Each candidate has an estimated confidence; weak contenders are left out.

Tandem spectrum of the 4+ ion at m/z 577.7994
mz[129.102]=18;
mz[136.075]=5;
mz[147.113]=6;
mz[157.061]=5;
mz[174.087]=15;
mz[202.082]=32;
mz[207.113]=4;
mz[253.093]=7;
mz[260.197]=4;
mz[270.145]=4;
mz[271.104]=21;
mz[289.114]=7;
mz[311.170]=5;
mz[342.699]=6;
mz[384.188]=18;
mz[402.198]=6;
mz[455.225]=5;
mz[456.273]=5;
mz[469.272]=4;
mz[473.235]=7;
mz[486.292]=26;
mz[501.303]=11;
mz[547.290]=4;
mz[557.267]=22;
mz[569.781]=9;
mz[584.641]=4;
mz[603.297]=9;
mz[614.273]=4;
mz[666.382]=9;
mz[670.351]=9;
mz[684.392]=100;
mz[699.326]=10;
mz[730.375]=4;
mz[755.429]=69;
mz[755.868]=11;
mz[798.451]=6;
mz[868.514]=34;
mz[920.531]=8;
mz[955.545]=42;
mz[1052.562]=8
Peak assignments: 129.102 (y1-18) | 147.113 (y1) | 456.273 (b8^2) | 501.303 (y5) | 557.267 (b5) | 584.641 (y17^3) | 603.297 (b17^3) | 614.273 (y12^2) | 670.351 (b6) | 699.326 (y14^2) | 730.375 (y8) | 755.868 (y15^2) | 798.451 (b7)
Peptide call: STRPDIKLGIC[Propionamide]GEHGGDPASVK (confidence 35%)
Measured neutral mass: 2307.168 Da

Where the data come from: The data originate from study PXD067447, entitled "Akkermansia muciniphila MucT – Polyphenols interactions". Source organism: Akkermansia muciniphila ATCC BAA-835. The study examines how the gut bacterium Akkermansia muciniphila MucT adapts at the proteome level to dietary proanthocyanidins, with attention to iron acquisition and xenosiderophore uptake. Cultures were grown in basal medium with cranberry PACs, grape skin PACs, urolithin A or a vehicle control, in triplicate, and harvested after 12 and 21 hours. The sample: strain: MucT (ATCC BAA-835); material: cells; medium: basal medium; treatment: vehicle control; time: 12 h. Protease for the digest: trypsin. Setup: Orbitrap Exploris 480, HCD.